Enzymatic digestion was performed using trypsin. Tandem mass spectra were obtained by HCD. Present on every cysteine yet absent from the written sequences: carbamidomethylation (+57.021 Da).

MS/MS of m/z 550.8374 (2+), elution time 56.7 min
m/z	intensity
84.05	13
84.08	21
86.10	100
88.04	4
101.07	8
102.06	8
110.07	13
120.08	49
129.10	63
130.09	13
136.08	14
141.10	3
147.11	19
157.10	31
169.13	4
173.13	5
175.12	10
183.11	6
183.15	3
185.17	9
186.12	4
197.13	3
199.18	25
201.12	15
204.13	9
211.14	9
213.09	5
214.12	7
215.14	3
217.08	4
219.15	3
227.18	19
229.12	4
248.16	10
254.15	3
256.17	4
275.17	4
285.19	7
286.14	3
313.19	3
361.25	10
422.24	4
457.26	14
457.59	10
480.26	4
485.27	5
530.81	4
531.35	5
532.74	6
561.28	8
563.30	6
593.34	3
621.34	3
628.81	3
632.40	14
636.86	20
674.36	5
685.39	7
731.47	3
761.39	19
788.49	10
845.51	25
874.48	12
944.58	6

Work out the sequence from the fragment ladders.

The uncharged mass of the precursor at m/z 550.8374 (2+) is 1099.660 Da.

y ladder from the C-terminus, baseline water + proton = 19.018:
y1 147.11: +128.09 = K
y2 248.16: +101.05 = T
y3 361.25: +113.09 = L/I
y5 531.35: +170.10 = possibly A + V, or G + L/I
y6 632.40: +101.05 = T
y7 731.47: +99.07 = V
y8 788.49: +57.02 = G
y9 845.51: +57.02 = G
y10 944.58: +99.07 = V
End of the y ladder to MH+: 156.09 = possibly R, or G + V

b series, read from the N-terminus, starting from a proton (1.007):
b? 157.10: +156.09 = possibly R, or G + V
b? 256.17: +99.07 = V
b? 313.19: +57.02 = G

Sequence with mass gaps: [156.09]VGGVT[170.10]LTK. Read L as L or I.

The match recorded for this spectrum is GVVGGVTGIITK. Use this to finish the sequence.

The gap of 156.09 is GV, calculated 156.090.
The gap of 170.10 is GI, calculated 170.106.
Peptide mass: 1099.660 Da (calculated).

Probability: 0.99
Ion assignments: 147.11 [y(1)], 248.16 [y(2)], 361.25 [y(3)], 531.35 [y(5)], 632.40 [y(6)], 731.47 [y(7)], 788.49 [y(8)], 845.51 [y(9)], 944.58 [y(10)], 157.10 [b(2)], 256.17 [b(3)], 313.19 [b(4)], 130.09 [y(1)-NH3], 129.10 [a(2)], 285.19 [a(4)], 173.13 [internal VT-CO], 183.11 [internal VT-H2O], 197.13 [internal IT-H2O], 199.18 [internal II-CO], 201.12 [internal VT], 214.12 [internal VGG], 215.14 [internal IT], 227.18 [internal II], 84.08 [K-NH3 immonium], 86.10 [L/I immonium]